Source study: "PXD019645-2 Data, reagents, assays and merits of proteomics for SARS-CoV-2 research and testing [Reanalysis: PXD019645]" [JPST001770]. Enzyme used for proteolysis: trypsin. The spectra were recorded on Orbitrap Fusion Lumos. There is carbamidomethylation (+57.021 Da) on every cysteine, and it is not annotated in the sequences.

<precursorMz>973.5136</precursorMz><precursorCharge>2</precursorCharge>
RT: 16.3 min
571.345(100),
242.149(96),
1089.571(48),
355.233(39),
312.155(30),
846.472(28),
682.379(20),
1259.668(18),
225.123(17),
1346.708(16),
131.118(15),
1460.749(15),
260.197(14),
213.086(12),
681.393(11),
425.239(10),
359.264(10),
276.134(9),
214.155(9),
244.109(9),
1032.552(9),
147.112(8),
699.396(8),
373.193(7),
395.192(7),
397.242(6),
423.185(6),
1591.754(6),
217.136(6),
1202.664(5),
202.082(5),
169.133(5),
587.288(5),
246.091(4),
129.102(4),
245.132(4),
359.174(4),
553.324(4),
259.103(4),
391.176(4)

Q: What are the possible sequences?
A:
1. IQLMNSGIGWFQPDVLK | 0.99

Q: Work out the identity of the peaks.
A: 129.102 [y1-H2O], 147.112 [y1], 202.082 [internal-NS], 213.086 [internal-PD], 214.155 [a2], 217.136 [internal-LM-CO], 225.123 [b2-NH3], 242.149 [b2], 244.109 [internal-GW], 245.132 [internal-LM], 246.091 [internal-MN], 259.103 [internal-NSG], 260.197 [y2], 276.134 [internal-FQ], 312.155 [internal-PDV], 355.233 [b3], 359.174 [internal-LMN], 359.264 [y3], 373.193 [internal-QLM], 391.176 [internal-GWF], 425.239 [internal-PDVL], 571.345 [y5], 681.393 [y6-H2O], 682.379 [y6-NH3], 699.396 [y6], 846.472 [y7], 1032.552 [y8], 1089.571 [y9], 1202.664 [y10], 1259.668 [y11], 1346.708 [y12], 1460.749 [y13]

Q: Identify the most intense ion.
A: Peak m/z 571.345 -> y5: the last 5 residues (PDVLK), charge 1+.

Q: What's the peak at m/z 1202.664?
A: Ion: y10. m/z: 1202.664. Corresponds to the last 10 residues (IGWFQPDVLK), charge 1+.